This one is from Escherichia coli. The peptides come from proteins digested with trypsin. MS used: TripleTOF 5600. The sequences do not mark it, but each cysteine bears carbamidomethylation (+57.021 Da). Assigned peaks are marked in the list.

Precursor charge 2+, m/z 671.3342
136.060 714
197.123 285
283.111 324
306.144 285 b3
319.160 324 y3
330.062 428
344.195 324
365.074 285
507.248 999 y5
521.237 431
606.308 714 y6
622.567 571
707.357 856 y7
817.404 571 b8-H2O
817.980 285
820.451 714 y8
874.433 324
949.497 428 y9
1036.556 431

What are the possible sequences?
{"GFTSEITVTSN[Deamidated]GK": "90%"}